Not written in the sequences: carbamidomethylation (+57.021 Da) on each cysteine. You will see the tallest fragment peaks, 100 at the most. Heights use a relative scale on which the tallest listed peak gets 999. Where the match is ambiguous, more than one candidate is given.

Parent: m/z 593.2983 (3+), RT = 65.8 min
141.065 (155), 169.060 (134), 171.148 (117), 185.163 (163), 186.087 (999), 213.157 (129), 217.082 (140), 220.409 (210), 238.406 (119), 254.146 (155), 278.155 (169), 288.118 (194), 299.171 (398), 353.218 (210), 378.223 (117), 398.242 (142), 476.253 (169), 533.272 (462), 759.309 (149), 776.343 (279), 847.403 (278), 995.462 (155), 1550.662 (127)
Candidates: {"ANLVVSEAFANEGPTMK": "strong"}
Theoretical neutral mass: 1776.8716 Da; Error: +0.8 ppm; Share of listed intensity explained: 60%; Bond coverage: 7 of 16; Precursor neutral mass: 1776.873 Da
Peak identities: 278.155: y2 +MK, 476.253: y4 +PT, 533.272: y5 +G, 847.403: y8 +ANE, 186.087: b2 +AN, 299.171: b3 +L, 398.242: b4 +V, 169.060: b2-NH3, 217.082: internal-SE, 288.118: internal-SEA

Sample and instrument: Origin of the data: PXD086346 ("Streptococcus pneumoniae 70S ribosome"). Organism: Streptococcus pneumoniae TIGR4. Sample details: strain: TIGR4; material: purified 70S ribosome; genotype: wild type; extract: in-gel trypsin digest, three gel slices. Digest: trypsin. Data were collected on Q Exactive HF.